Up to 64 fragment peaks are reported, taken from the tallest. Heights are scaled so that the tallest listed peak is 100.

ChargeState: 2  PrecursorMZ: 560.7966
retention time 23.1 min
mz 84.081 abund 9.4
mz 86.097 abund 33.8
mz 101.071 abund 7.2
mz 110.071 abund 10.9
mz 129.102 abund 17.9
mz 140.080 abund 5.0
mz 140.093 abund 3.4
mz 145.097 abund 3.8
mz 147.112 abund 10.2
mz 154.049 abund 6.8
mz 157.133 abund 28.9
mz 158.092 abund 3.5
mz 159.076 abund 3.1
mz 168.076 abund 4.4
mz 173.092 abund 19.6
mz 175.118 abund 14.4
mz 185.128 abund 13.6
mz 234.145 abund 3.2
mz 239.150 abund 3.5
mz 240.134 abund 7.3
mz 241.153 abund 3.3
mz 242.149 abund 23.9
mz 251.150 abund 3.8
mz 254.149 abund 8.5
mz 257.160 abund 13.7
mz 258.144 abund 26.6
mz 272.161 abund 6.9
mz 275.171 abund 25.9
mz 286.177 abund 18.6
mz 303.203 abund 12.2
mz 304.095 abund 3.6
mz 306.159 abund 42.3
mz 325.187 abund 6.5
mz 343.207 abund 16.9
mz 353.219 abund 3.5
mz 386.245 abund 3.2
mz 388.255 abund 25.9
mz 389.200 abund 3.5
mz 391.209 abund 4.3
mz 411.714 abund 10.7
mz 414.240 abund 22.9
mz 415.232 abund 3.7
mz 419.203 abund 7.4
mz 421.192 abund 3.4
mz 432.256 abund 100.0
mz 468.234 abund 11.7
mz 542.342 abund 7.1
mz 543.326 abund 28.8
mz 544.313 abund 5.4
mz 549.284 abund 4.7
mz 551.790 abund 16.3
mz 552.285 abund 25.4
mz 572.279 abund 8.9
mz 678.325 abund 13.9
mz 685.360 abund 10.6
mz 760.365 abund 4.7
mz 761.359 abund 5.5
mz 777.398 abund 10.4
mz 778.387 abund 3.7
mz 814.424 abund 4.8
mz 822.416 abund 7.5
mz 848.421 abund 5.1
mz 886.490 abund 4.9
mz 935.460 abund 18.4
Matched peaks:
* 175.118 = y1+ +R
* 343.207 = y3+ +AP
* 572.279 = y5+ +ND
* 685.360 = y6+ +L
* 822.416 = y7+ +H
* 411.714 = y7++
* 778.387 = b7+
* 168.076 = b2-H2O+
* 419.203 = b4-NH3+
* 760.365 = b7-H2O+
* 761.359 = b7-NH3+
* 101.071 = a1+
* 158.092 = a2+
* 551.790 = p-H2O++
* 552.285 = p-NH3++
* 86.097 = immonium L/I
* 110.071 = immonium H
Match: QGIHLNDAPR
Estimated probability: 0.90
Elemental formula: C47H77N17O15; Monoisotopic mass: 1119.5785 Da; Error: +0.1 ppm; Share of listed intensity explained: 24%; Bond coverage: 5 of 9; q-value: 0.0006; Measured neutral mass: 1119.579 Da
Probably co-isolated: ALSAVEKDMR (2+, m/z 560.29): b2+ 185.128, b3+ 272.161, y2+ 306.159, y4+ 549.284, y5+ 678.325, b8+ 814.424, y8+ 935.460

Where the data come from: The sample under study is from Maribacter sp. MAR_2009_72. Conditions of this sample: strain: MAR_2009_72 (DSM 29384); material: cells; medium: HaHa_100V with 0.3 g/L casamino acids; treatment: galactose; dose: 2 g/L; time: harvest at OD600 0.25. The proteins underwent trypsin digestion. Instrument: Q Exactive HF (fragmentation by HCD).